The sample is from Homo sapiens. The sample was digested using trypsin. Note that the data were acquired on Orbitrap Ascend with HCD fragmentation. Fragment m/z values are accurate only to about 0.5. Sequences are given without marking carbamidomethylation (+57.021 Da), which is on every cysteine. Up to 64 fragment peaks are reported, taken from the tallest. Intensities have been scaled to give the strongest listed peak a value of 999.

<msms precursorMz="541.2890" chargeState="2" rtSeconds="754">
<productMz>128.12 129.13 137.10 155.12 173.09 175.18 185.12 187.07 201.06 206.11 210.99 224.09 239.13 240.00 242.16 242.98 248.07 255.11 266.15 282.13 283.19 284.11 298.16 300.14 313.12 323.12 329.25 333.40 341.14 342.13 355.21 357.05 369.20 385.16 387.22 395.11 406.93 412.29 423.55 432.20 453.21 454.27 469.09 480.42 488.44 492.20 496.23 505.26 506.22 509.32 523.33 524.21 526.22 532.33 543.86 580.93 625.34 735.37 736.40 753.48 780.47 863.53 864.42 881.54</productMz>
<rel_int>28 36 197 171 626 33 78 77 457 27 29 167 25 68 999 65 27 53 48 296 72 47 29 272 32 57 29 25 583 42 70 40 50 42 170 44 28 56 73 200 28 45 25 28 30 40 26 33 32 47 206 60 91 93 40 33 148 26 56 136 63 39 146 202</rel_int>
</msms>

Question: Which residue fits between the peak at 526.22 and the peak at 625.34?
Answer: A residue mass of 99.07, that of valine (V), matches the observed gap of 99.12.

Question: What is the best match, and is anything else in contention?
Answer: TVQQVNQEK[Label:13C(6)15N(2)]
Confidence: 99%
Not ruled out: none found

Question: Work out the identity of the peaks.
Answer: 137.10: y1-18, 155.12: y1, 173.09: a2, 201.06: b2, 266.15: y2-18, 329.25: b3, 412.29: y3, 432.20: y7-18^2+, 509.32: y4-17, 526.22: y4, 532.33: precursor-18^2+, 625.34: y5, 735.37: y6-18, 736.40: y6-17, 753.48: y6, 780.47: b7-18, 863.53: y7-18, 864.42: y7-17, 881.54: y7

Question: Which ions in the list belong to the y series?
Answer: y1, y3, y4, y5, y6 and y7.